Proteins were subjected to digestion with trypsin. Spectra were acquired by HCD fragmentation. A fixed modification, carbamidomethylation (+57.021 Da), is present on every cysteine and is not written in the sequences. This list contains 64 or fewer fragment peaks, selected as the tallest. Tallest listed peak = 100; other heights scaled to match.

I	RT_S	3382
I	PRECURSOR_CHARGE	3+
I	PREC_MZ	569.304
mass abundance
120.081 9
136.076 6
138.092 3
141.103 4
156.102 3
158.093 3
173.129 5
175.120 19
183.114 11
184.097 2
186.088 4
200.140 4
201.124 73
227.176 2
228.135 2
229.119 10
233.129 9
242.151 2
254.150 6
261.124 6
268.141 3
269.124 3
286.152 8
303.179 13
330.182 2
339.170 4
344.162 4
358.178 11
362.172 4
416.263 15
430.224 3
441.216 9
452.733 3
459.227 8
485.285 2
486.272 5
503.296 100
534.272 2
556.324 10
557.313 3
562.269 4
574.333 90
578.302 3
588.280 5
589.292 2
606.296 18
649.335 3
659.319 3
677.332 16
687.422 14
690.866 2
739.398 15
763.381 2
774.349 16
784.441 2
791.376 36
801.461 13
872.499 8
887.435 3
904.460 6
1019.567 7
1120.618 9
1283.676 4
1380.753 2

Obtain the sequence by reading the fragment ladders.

Precursor neutral mass is 1704.890 Da (m/z 569.304, charge state 3+).

Start at 19.018 (water plus a proton) and follow the y series from the C-terminus:
y1 175.120: +156.102 = R
y2 303.179: +128.059 = Q
y3 416.263: +113.084 = L/I
y4 503.296: +87.033 = S
y5 574.333: +71.037 = A
y6 687.422: +113.089 = L/I
y7 801.461: +114.039 = N
y8 872.499: +71.038 = A
y9 1019.567: +147.068 = F
y10 1120.618: +101.051 = T
y11 1283.676: +163.058 = Y
What remains between the final y ion and the whole peptide (MH+)? 422.22 = an unassigned stretch

Sequence with mass gaps: [422.22]YTFANLASLQR. L is written for L/I.

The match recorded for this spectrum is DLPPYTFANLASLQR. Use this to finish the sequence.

DLPP weighs 422.217, for the gap of 422.22.
The whole peptide comes to 1704.884 Da, against 1704.890 measured.

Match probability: 0.99
Peak assignments:
* 120.081 = immonium F
* 136.076 = immonium Y
* 158.093 = y1-NH3
* 175.120 = y1
* 186.088 = int(AN)
* 200.140 = int(NL-CO)
* 201.124 = a2
* 228.135 = int(NL)
* 229.119 = b2
* 233.129 = int(PY-CO)
* 242.151 = int(LQ)
* 261.124 = int(PY)
* 286.152 = y2-NH3
* 303.179 = y2
* 344.162 = int(PYT-H2O)
* 358.178 = int(PPY)
* 362.172 = int(PYT)
* 416.263 = y3
* 459.227 = int(PPYT)
* 485.285 = y4-H2O
* 486.272 = y4-NH3
* 503.296 = y4
* 556.324 = y5-H2O
* 574.333 = y5
* 606.296 = int(PPYTF)
* 677.332 = int(PPYTFA)
* 687.422 = y6
* 690.866 = y12 2+
* 739.398 = y13 2+
* 784.441 = y7-NH3
* 801.461 = y7
* 872.499 = y8
* 887.435 = b8-H2O
* 1019.567 = y9
* 1120.618 = y10
* 1283.676 = y11